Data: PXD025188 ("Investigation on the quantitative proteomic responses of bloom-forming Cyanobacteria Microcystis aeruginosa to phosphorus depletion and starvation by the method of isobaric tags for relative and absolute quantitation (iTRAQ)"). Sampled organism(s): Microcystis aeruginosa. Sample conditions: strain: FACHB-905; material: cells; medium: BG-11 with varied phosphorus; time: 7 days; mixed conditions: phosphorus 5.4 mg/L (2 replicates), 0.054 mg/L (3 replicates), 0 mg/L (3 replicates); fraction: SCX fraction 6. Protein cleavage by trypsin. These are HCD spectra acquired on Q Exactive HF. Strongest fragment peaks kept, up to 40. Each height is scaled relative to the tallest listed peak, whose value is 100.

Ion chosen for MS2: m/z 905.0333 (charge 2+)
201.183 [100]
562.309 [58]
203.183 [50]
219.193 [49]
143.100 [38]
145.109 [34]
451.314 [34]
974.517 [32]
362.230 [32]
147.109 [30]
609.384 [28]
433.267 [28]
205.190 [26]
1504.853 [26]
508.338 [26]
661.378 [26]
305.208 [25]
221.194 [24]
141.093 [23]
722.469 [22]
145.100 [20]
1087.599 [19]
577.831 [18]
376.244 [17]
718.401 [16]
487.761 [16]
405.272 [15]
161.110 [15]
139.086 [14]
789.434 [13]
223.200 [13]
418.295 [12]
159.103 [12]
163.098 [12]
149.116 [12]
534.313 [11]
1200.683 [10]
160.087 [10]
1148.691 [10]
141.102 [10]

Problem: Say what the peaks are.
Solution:
b3 562.31
y1 451.31
b8 974.52
b1 362.23
y3 609.38
b2 433.27
y2 508.34
b4 661.38
whole tag 305.21
y4 722.47
b9 1087.60
b5 718.40
a2 405.27
b6 789.43
a3 534.31
b10 1200.68
y9 1148.69

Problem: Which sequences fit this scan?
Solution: [iTRAQ8plex]-GAEVGANAILTGK[iTRAQ8plex]
Match probability: 0.99
Next best: none

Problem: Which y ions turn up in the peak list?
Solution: y1, y2, y3, y4 and y9.

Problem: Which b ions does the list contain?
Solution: b1, b2, b3, b4, b5, b6, b8, b9 and b10.